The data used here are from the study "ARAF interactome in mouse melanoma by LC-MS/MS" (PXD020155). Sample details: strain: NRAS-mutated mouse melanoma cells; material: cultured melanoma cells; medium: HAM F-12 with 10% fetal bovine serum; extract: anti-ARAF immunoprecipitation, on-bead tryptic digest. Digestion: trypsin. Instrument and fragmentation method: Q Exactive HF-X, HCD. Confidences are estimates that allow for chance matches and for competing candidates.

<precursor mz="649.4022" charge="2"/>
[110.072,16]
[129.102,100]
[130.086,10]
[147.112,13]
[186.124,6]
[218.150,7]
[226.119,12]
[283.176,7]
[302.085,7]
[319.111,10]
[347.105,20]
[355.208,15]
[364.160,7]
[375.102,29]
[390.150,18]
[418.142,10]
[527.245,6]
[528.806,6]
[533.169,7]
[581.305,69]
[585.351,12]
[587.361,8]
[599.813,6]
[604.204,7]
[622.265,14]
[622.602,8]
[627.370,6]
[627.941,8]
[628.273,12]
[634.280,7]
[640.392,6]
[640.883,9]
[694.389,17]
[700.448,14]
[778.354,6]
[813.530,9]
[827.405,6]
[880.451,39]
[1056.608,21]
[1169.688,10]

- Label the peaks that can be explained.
  147.112 -> y1, 587.361 -> y5, 700.448 -> y6, 813.530 -> y7, 1056.608 -> y9, 528.806 -> y9 2+, 1169.688 -> y10, 585.351 -> y10 2+, 129.102 -> y1-H2O, 130.086 -> y1-NH3, 186.124 -> y2-H2O, 640.392 -> p-H2O 2+, 640.883 -> p-NH3 2+

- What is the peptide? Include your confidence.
  KLNEILQVRGK
Match confidence: very high, 99%
Close rivals: none

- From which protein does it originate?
  Eukaryotic translation initiation factor 3 subunit C (Eif3c, Q8R1B4), residues 330 to 340.

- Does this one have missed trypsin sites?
  2 skipped, after K1 and R9.